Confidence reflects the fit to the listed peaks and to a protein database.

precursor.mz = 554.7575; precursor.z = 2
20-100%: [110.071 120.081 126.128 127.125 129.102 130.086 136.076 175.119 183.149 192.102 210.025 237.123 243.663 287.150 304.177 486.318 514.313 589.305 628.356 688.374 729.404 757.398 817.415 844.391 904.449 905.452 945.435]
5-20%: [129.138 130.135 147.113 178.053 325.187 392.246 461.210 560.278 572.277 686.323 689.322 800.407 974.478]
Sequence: YTGTYNAYR, 0.98
Modified residues: none | Molecular formula: C50H69N13O16 | Error: +1.7 ppm | Cleavages seen: 4 of 8 | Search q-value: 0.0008 | Taxon: Mus musculus
Peak labels: 136.076 [imm Y], 175.119 [y1], 237.123 [a2], 686.323 [y5], 844.391 [y7], 945.435 [y8]
Probably mixed in: FRPLNESEVNRGDK [z=3] - 147.113 [y1], 304.177 [b2], 514.313 [b4], 589.305 [y5], 628.356 [b5], 688.374 [y6], 757.398 [b6], 817.415 [y7], 904.449 [y8]

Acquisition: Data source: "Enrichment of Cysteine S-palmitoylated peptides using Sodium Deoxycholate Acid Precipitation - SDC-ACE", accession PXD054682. Organisms in this study: Acyrthosiphon pisum and Mus musculus. Sample conditions: material: tissue membrane protein fraction (pooled TMT mix of six tissues); tmt channels: kidney, heart, brain, liver, brown adipose tissue, white adipose tissue (2 replicates each), tissue mixture; extract: SDC-ACE enriched de-palmitoylated peptides; method: TMTpro labelling, high pH RP fractionation, Orbitrap Exploris 480, HCD; fraction: high pH fraction 03. Enzymatic digestion was performed using trypsin. Fragmentation type: HCD.